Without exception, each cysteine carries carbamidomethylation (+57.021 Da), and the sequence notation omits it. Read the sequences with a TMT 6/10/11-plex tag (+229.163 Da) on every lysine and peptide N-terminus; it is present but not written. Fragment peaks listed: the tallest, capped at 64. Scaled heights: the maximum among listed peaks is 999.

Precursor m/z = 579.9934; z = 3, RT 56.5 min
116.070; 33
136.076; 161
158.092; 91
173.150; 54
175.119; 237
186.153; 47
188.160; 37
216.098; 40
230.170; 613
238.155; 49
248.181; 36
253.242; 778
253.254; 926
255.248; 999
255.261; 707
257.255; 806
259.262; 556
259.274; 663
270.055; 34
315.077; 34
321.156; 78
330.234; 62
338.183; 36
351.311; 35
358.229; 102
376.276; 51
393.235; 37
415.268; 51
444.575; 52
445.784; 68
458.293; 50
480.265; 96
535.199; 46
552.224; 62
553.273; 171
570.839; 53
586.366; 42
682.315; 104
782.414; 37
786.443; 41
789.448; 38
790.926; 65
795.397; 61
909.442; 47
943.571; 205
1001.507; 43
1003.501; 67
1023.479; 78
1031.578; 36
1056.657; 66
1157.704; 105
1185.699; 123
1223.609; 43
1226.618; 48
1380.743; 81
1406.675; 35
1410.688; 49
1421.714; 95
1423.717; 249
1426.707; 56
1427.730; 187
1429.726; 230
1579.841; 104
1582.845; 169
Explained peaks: {"immonium Y": 136.076, "y1-NH3": 158.092, "y1": 175.119, "intact tag": 230.170, "y2-NH3": 321.156, "a1": 330.234, "y2": 338.183, "b1": 358.229, "b3++": 415.268, "y4": 553.273, "y5": 682.315, "y6": 795.397, "y7": 909.442, "b4": 943.571, "y8": 1023.479, "b5": 1056.657, "a6": 1157.704, "b6": 1185.699, "y9": 1380.743}
Top candidate: QKNNIESQYR
P(correct): 0.99
Modified residues: only the fixed ones | Elemental formula: C69[13C]8H126N20[15N]2O23 | Calculated monoisotopic mass: 1736.9575 Da | Explained intensity: 24% | Cleavages seen: 8 of 9 | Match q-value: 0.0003 | From protein: BTB domain-containing protein (MGAL_10B058569, A0A8B6GD11) | Position in protein: 151-160 | Residues whose order the peaks leave open: S7-Q8

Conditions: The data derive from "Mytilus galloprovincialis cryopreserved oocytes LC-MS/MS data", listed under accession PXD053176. Species sampled: Mytilus galloprovincialis. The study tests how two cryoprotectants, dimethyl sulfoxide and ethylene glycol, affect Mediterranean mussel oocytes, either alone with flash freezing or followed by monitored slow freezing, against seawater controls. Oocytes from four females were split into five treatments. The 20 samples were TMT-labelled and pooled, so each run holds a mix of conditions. Conditions of this sample: material: oocytes; multiplexed conditions: seawater control, DMSO 1.5 M, ethylene glycol 1.5 M, each cryoprotectant with flash freezing or monitored slow freezing; fraction: 4. Enzymatic digestion was performed using trypsin. Instrument of acquisition: LTQ Orbitrap Elite.